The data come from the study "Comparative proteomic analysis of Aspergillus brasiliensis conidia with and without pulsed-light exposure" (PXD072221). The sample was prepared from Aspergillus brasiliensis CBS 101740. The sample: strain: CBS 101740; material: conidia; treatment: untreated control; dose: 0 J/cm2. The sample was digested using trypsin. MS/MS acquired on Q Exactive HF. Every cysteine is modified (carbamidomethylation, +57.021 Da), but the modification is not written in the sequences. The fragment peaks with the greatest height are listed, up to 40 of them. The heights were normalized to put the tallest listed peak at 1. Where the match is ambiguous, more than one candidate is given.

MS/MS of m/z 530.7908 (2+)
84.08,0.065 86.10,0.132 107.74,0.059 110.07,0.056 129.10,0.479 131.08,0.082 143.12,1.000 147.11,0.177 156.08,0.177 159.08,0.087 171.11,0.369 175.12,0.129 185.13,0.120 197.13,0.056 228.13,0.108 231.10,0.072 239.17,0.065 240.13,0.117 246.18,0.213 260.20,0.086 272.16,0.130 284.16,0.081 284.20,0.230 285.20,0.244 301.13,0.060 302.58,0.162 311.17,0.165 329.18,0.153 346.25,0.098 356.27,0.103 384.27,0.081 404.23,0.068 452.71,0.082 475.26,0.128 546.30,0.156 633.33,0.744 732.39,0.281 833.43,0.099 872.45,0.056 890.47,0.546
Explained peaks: y1 at 175.12 | y3 at 404.23 | y4 at 475.26 | y5 at 546.30 | y6 at 633.33 | y7 at 732.39 | y9 at 890.47 | b2 at 171.11 | b3 at 228.13 | b4 at 329.18 | y9-H2O at 872.45 | b4-H2O at 311.17 | a2 at 143.12 | internal GT-CO at 131.08 | internal GT at 159.08
Rank 1: AVGTVSAATQR - secure
Modifications: none; Molecular formula: C43H77N15O16; Calculated monoisotopic mass: 1059.5673 Da; Error: -0.2 ppm; Share of listed intensity explained: 56%; From protein: J domain-containing protein (ASPBRDRAFT_36090, A0A1L9UZ19); Location: 26-36; Organism: Aspergillus brasiliensis; Measured neutral mass: 1059.567 Da; Order not fixed by the main ion series: A1-V2, T9-Q10